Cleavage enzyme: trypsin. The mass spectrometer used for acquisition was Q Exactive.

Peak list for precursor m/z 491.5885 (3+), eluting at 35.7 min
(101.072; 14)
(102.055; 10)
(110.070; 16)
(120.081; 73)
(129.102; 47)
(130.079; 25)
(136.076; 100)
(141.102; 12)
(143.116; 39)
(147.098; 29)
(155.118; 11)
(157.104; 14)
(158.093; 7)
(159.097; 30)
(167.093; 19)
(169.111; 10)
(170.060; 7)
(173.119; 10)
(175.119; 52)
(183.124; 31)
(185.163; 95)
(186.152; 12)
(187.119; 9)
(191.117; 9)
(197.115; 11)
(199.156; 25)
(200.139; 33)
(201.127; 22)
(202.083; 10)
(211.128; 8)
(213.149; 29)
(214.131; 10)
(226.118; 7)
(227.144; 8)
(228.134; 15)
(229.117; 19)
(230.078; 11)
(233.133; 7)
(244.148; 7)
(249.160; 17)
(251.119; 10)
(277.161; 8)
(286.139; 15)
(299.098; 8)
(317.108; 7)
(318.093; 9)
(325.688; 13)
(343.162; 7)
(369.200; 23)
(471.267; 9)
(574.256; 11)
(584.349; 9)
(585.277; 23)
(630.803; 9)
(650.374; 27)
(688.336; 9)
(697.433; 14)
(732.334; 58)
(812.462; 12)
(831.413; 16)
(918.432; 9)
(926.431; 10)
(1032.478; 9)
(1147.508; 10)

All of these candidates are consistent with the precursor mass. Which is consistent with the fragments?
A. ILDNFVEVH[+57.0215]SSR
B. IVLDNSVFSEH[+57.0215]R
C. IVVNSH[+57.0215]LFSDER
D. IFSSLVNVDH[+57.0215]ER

Answer: B (IVLDNSVFSEH[+57.0215]R).

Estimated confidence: 90%
Interpreted peaks: 175.119 (y(1)); 369.200 (y(2)); 585.277 (y(4)); 732.334 (y(5)); 831.413 (y(6)); 918.432 (y(7)); 1032.478 (y(8)); 1147.508 (y(9)); 574.256 (y(9)(2+)); 630.803 (y(10)(2+)); 158.093 (y(1)-NH3); 185.163 (a(2)); 299.098 (DNS-H2O internal); 317.108 (DNS internal); 343.162 (LDN internal); 102.055 (imm(E)); 110.070 (imm(H)); 120.081 (imm(F))